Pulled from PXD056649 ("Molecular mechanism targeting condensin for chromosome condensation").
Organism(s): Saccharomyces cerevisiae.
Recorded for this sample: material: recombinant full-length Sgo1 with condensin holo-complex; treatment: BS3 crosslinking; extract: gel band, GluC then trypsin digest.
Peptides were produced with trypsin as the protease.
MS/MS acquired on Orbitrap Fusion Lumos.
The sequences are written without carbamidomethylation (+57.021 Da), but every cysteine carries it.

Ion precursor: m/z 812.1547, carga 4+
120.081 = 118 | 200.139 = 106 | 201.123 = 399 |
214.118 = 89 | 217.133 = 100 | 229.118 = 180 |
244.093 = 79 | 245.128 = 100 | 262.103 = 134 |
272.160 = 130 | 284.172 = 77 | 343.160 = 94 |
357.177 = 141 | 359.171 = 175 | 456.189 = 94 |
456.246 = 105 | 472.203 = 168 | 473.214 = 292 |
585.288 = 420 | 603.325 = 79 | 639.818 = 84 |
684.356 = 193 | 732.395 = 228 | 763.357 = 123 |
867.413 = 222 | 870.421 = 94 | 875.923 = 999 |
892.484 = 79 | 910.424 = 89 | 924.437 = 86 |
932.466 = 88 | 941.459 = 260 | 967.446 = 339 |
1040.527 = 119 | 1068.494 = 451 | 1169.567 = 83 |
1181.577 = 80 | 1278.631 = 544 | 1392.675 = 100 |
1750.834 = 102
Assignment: DIENLVADAVEVNIPFNNPITGFCAFTHK
Match probability: 0.99
PTMs: only the fixed ones
Elemental formula: C146H221N37O45S
Mass error: +1.0 ppm
Intensity explained: 91%
Cleavages seen: 19 of 28
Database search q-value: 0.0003
Precursor neutral mass: 3244.590 Da
Matched peaks: immonium F = 120.08, a2 = 201.12, internal VN = 214.12, internal PF-CO = 217.13, b2 = 229.12, internal EN = 244.09, internal PF = 245.13, internal ITG = 272.16, y2 = 284.17, internal EVN = 343.16, internal IEN = 357.18, internal PFN = 359.17, internal ENLV = 456.25, b4 = 472.20, internal PFNN = 473.21, b5 = 585.29, y5 = 603.33, y11++ = 639.82, b6 = 684.36, y6 = 763.36, y15-NH3++ = 867.41, b8 = 870.42, y15++ = 875.92, y7 = 910.42, b9-NH3 = 924.44, y16++ = 932.47, b9 = 941.46, y8 = 967.45, b10 = 1040.53, y9 = 1068.49, b11 = 1169.57, y10 = 1181.58, y11 = 1278.63, y12 = 1392.68, y15 = 1750.83